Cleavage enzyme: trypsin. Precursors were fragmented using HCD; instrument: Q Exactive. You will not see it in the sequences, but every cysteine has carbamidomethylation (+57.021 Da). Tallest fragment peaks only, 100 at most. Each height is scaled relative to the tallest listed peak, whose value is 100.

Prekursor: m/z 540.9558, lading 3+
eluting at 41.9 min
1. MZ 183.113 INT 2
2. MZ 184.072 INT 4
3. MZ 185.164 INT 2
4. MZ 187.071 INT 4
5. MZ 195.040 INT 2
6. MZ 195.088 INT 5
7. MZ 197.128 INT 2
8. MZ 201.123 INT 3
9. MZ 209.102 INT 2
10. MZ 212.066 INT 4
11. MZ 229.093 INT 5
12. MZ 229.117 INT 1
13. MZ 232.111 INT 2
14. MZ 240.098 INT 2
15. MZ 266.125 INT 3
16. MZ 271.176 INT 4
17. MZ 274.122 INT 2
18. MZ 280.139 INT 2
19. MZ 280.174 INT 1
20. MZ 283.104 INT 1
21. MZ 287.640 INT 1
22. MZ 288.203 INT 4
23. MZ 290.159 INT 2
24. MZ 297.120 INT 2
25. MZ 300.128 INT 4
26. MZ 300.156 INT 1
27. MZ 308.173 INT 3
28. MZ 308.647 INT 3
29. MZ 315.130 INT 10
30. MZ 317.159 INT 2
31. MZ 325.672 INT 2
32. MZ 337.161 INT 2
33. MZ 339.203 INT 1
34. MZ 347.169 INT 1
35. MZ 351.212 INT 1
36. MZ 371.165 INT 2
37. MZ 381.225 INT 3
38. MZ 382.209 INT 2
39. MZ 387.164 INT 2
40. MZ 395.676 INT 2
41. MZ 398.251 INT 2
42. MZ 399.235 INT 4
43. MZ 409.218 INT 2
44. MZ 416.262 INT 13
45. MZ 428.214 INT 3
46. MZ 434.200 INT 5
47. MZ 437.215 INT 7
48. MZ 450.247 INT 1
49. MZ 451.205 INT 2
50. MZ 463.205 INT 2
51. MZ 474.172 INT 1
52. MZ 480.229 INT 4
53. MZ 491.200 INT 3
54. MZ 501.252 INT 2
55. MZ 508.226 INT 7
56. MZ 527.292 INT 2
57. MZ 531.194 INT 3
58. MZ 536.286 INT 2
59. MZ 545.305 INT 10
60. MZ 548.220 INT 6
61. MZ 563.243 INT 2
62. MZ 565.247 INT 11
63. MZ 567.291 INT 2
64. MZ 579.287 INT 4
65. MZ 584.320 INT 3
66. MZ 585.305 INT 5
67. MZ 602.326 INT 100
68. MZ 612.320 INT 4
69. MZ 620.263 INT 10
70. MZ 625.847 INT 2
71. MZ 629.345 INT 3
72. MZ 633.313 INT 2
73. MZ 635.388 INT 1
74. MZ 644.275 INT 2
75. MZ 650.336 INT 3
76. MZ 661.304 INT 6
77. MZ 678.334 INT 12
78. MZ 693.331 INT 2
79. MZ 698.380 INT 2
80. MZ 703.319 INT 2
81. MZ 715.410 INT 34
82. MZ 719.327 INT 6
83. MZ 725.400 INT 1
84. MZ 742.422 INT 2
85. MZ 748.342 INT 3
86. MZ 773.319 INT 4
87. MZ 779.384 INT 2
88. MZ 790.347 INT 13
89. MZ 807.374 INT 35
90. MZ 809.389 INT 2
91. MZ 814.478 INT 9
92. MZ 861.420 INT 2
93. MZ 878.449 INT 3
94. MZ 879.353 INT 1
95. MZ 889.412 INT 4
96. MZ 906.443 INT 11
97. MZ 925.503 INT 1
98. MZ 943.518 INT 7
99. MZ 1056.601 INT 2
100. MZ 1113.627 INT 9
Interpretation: NNAAHGIEVIGEQLR, probability 0.99
Chemical formula: C68H113N23O23 | Theoretical neutral mass: 1619.8380 Da | Precursor error: +4.7 ppm | Explained intensity: 78% | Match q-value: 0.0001 | Precursor neutral mass: 1619.846 Da | Order not shown by the fragments: L14-R15
Ion assignments:
int GE	187.071
int HG	195.088
int EV-CO	201.123
int AH	209.102
b2-NH3	212.066
b2	229.093
int EV	229.117
int AHG	266.125
y2-NH3	271.176
b6-H2O++	274.122
int AAH	280.139
b3-NH3	283.104
y2	288.203
int GEQ-H2O	297.120
b3	300.128
int GIE	300.156
int HGI	308.173
int GEQ	315.130
int AAHG	337.161
b4	371.165
b8-NH3++	395.676
y3-H2O	398.251
y3-NH3	399.235
y3	416.262
int IGEQ	428.214
int HGIE	437.215
a5	480.229
b5-NH3	491.200
b5	508.226
y4-H2O	527.292
y4	545.305
b6-NH3	548.220
b6	565.247
y5-H2O	584.320
y5-NH3	585.305
y5	602.326
y11++	625.847
a7	650.336
b7-NH3	661.304
b7	678.334
y6-NH3	698.380
y6	715.410
a8	779.384
b8-NH3	790.347
b8	807.374
y7	814.478
a9	878.449
b9-NH3	889.412
b9	906.443
y8-H2O	925.503
y8	943.518
y9	1056.601
y10	1113.627